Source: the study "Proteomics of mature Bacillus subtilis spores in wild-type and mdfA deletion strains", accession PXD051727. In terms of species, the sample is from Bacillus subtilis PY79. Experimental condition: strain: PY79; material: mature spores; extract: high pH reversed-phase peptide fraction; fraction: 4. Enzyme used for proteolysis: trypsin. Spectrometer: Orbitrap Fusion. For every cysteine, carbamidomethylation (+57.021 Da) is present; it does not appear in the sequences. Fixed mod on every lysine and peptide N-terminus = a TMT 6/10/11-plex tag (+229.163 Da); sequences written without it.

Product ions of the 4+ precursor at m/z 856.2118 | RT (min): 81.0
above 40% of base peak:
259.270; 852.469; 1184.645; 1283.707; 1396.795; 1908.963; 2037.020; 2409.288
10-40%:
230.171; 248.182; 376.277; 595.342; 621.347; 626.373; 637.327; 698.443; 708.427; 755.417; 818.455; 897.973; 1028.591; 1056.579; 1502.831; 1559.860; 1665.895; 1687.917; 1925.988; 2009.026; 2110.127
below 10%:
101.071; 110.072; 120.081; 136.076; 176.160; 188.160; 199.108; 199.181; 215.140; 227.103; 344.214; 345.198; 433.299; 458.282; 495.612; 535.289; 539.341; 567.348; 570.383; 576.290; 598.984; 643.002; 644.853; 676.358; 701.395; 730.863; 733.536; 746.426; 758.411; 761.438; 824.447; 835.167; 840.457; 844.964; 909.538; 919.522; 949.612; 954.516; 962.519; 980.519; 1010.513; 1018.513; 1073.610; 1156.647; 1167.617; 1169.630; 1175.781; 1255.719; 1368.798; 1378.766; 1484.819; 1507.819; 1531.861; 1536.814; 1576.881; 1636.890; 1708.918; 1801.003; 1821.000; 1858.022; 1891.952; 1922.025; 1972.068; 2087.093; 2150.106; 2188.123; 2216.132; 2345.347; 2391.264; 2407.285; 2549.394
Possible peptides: {"DLHLPNHQVLYQLGNDELLQPESYK": "99%"}
Elemental formula: C149[13C]8H243N37[15N]2O46; Theoretical neutral mass: 3420.8083 Da; Share of listed intensity explained: 44%; Bond coverage: 21 of 24; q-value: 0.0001; Protein's organism: Bacillus subtilis; Residues whose order the peaks leave open: P5-N6, L18-Q20
Assigned peaks: imm Q 101.07, imm H 110.07, imm Y 136.08, tag ion 230.17, b1 345.20, y1 376.28, b2 458.28, y2 539.34, a3 567.35, internal PNHQV 576.29, b3 595.34, y3 626.37, b4 708.43, y4 755.42, y5 852.47, b6 919.52, y6-H2O 962.52, a7 1028.59, b7 1056.58, a8 1156.65, b8-NH3 1167.62, b8 1184.65, a9 1255.72, b9 1283.71, a10 1368.80, b10 1396.80, a11 1531.86, b11 1559.86, b12 1687.92, b13 1801.00, b14 1858.02, b15 1972.07, y15-NH3 2009.03, b16 2087.09, b17 2216.13
Apparently also in the isolation window: M[+15.9949]EAVLDNPYILITDKK (3+, m/z 856.17): b4 676.36, y2 733.54, y4 949.61, b7 1018.51, y6 1175.78